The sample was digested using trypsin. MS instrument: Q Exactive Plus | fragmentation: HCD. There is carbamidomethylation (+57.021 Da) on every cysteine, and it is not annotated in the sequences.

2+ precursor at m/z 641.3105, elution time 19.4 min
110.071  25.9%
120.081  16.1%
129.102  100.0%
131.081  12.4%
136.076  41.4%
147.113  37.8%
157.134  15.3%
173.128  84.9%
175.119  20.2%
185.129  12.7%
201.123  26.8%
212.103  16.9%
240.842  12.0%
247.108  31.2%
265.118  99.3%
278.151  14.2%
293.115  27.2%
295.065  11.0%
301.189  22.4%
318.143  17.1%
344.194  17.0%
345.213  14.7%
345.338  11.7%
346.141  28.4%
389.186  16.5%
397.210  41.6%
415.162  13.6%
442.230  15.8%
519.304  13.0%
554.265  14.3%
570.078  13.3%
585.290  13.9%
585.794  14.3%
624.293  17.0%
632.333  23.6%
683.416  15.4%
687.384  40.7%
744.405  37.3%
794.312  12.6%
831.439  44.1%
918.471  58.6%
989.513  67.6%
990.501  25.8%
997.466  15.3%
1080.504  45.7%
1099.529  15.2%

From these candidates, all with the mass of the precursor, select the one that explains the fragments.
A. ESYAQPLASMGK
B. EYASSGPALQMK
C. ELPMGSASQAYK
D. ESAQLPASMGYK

Option: B; peptide: EYASSGPALQMK. b and y ions that find a matching peak: 2 for A, 10 for B, 1 for C and 1 for D.

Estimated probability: 0.99
Fragment ions: 147.113 y1; 278.151 y2; 519.304 y4; 687.384 y6; 344.194 y6^2; 744.405 y7; 831.439 y8; 918.471 y9; 989.513 y10; 293.115 b2; 129.102 y1-H2O; 389.186 y3-NH3; 346.141 b3-H2O; 265.118 a2; 157.134 internal AL-CO; 185.129 internal AL; 136.076 immonium Y